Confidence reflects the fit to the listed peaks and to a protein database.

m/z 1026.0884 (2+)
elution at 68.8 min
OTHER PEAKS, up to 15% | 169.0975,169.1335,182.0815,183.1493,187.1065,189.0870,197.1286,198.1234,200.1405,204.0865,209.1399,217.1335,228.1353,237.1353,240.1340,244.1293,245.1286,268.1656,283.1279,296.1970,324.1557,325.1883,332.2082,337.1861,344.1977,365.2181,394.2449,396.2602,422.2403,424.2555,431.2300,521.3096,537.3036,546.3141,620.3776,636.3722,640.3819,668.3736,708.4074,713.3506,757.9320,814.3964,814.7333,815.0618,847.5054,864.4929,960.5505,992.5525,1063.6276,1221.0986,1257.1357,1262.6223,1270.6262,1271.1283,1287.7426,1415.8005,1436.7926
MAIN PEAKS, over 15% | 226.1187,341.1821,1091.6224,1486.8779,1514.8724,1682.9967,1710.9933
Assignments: y2-18 at 226.1187, y2 at 244.1293, int VPV at 296.1970, y3-17 at 324.1557, int PVQ at 325.1883, y3 at 341.1821, y4-18 at 422.2403, int VPVQ at 424.2555, int PVPVQ at 521.3096, y5 at 537.3036, b10(2+) at 546.3141, int PVPVQV at 620.3776, y6 at 636.3722, a6 at 640.3819, b6 at 668.3736, b13(2+) at 708.4074, b14(2+) at 757.9320, b8 at 864.4929, y9 at 960.5505, b9 at 992.5525, a10 at 1063.6276, b10 at 1091.6224, b12 at 1287.7426, b13 at 1415.8005, a14 at 1486.8779, b14 at 1514.8724, a16 at 1682.9967, b16 at 1710.9933
Putative peptide: TVDRPVPVQVPVQVPVPQP
Estimated probability: 99%
Modifications: none
Monoisotopic mass: 2050.1575 Da
Precursor mass error: +2.3 ppm
Share of listed intensity explained: 72%
Bonds covered: 9 of 18
Protein: Uncharacterized protein (HERILL_LOCUS8358, A0A7R8URQ8)
Position in protein: 309-327
Protein's organism: Hermetia illucens

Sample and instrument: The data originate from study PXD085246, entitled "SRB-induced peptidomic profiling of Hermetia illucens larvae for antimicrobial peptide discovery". Sample organism: Hermetia illucens. Conditions of this sample: material: whole larvae; time: fifth-instar larvae, 24 h after challenge; treatment: untreated control; extract: 8 M urea lysate, ultrafiltration filtrate (peptides). The peptides were analyzed without enzymatic digestion. Run on Q Exactive HF-X, fragmented with HCD.